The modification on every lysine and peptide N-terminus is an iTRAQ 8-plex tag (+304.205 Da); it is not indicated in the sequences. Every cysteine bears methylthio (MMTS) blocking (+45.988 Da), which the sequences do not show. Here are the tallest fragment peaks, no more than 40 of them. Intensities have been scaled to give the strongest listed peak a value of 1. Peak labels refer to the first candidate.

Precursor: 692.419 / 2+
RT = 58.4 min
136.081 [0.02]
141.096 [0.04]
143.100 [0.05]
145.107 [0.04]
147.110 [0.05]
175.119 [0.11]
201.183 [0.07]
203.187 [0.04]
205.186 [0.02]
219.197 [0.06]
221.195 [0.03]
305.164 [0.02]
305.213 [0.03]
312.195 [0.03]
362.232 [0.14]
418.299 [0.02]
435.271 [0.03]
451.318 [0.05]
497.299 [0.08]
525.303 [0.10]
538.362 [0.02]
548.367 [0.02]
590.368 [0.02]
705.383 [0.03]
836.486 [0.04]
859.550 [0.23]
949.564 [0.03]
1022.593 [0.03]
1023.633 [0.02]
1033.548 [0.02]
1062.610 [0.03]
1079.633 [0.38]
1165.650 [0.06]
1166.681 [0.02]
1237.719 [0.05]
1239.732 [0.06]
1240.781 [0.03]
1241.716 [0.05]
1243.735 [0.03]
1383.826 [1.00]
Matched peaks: {"y1 +R": 175.119, "y3 +LF": 435.271, "y7": 859.550, "y8 +Y": 1022.593, "b1 +G": 362.232, "b2 +Y": 525.303, "b5 +PTL": 836.486, "b6 +L": 949.564, "y2-NH3": 305.164, "b4-H2O": 705.383, "a2": 497.299, "prec": 1383.826, "int. PTLLL": 538.362, "intact tag": 305.213}
First choice: GYPTLLLFR
Confidence in the match: near certain, 99%
Mods: only the fixed ones; Chemical formula: C60[13C]7H106N15[15N]O15; Intensity explained: 59%; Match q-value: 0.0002; Protein: Thioredoxin domain-containing protein 5 (TXNDC5, Q8NBS9); Residues: 395-403; Species: Homo sapiens; Precursor neutral mass: 1382.823 Da

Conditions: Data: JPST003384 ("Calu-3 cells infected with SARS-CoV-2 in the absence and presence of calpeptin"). Taxonomy: Homo sapiens. Sample conditions: strain: Calu-3; material: cells. The peptides come from proteins digested with trypsin. The peptides were measured on TripleTOF 5600.